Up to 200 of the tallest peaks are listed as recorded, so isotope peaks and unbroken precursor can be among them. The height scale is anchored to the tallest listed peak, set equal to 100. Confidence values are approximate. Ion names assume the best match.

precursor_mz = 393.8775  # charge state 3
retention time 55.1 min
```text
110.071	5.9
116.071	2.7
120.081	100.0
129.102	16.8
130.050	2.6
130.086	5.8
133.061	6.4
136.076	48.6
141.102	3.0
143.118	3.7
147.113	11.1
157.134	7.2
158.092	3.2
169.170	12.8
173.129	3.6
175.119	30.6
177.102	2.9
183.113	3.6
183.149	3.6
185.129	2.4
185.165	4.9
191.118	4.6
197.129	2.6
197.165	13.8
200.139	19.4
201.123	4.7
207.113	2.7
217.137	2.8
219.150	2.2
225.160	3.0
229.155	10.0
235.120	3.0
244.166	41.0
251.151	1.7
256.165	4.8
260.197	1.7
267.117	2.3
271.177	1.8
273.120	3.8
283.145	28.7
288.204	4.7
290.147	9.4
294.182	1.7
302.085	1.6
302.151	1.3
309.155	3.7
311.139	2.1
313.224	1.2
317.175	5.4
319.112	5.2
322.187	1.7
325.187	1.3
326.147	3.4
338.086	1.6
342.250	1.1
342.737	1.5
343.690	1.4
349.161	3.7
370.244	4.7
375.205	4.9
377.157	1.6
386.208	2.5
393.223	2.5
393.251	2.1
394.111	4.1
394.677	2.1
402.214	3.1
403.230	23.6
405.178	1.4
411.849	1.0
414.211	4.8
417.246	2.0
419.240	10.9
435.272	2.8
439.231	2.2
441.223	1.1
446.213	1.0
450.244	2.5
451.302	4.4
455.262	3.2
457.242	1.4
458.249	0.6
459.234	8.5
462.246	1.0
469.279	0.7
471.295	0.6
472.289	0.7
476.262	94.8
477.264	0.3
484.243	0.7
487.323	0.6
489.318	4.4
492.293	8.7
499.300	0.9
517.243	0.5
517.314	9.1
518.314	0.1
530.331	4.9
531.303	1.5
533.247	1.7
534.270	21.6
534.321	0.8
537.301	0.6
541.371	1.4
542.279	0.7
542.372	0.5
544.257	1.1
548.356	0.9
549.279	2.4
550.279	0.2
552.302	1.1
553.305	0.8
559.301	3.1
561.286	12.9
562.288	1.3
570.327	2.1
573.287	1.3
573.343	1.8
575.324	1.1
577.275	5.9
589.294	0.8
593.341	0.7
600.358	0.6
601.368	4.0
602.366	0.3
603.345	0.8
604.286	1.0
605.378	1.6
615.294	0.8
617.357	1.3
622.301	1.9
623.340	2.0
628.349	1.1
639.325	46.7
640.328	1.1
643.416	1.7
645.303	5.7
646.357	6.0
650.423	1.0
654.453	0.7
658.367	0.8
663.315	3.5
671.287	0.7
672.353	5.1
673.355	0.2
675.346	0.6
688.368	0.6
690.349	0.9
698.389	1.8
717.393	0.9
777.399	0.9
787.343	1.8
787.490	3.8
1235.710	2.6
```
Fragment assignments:
120.081,imm(F)
158.092,y1-NH3
175.119,y1
225.160,b2-NH3
273.120,y2-NH3
290.147,y2
313.224,b3
342.250,a4
370.244,b4
386.208,y3-NH3
403.230,y3
405.178,AGFE internal
489.318,a5
499.300,b5-H2O
517.243,y4-NH3
517.314,b5
518.314,b5 M+1
534.270,y4
628.349,b6-H2O
645.303,y5-H2O
646.357,b6
663.315,y5
777.399,b7
Rank 1: KLAGFEMIDR (very high, 99%)
Mods: none
Formula: C52H86N14O15S
Precursor mass error: -0.9 ppm
Intensity explained: 27%
Bonds covered: 7 of 9
Precursor neutral mass: 1178.611 Da
Order not fixed by the main ion series: K1-A3

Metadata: The digest was prepared with trypsin. The instrument used was Orbitrap Exploris 480.